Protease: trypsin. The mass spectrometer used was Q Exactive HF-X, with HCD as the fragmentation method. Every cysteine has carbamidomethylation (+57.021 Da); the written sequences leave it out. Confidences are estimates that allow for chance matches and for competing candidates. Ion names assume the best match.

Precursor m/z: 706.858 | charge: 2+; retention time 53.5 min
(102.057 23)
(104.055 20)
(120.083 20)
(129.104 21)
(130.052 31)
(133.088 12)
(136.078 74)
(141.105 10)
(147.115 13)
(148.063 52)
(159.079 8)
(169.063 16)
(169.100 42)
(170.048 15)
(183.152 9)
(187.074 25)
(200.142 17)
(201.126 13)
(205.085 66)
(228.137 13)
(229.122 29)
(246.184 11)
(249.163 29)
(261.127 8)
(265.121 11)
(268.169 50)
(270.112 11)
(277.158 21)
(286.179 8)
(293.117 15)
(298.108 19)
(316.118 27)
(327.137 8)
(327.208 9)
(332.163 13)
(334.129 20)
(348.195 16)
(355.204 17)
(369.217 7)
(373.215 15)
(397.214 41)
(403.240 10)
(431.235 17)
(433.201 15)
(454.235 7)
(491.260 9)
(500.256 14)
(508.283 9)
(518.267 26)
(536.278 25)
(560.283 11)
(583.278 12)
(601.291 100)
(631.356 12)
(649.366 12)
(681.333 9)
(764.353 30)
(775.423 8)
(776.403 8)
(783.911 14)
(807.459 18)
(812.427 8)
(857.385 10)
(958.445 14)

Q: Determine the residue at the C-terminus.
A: Glutamate, written E.

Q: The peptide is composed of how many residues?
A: Residue count: 13.

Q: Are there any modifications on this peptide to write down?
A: No modifications to list.

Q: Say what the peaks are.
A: 102.057 -> imm(E), 130.052 -> y(1)-H2O, 136.078 -> imm(Y), 141.105 -> internal-PA-CO, 148.063 -> y(1), 169.100 -> internal-PA, 187.074 -> y(2)-H2O, 201.126 -> internal-LS, 205.085 -> y(2), 229.122 -> internal-VE, 249.163 -> a(2), 261.127 -> internal-YP, 268.169 -> internal-PAV, 277.158 -> b(2), 286.179 -> internal-TAL, 316.118 -> y(3)-H2O, 332.163 -> internal-YPA, 334.129 -> y(3), 348.195 -> internal-ALY, 373.215 -> internal-LSTA, 397.214 -> internal-PAVE, 431.235 -> internal-YPAV, 433.201 -> y(4), 454.235 -> internal-PAVEG, 508.283 -> a(5), 518.267 -> b(5)-H2O, 536.278 -> b(5), 583.278 -> y(6)-H2O, 601.291 -> y(6), 631.356 -> b(6)-H2O, 649.366 -> b(6), 764.353 -> y(7), 812.427 -> b(7)

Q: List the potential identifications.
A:
  YLSTALYPAVEGE 0.99

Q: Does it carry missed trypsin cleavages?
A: No.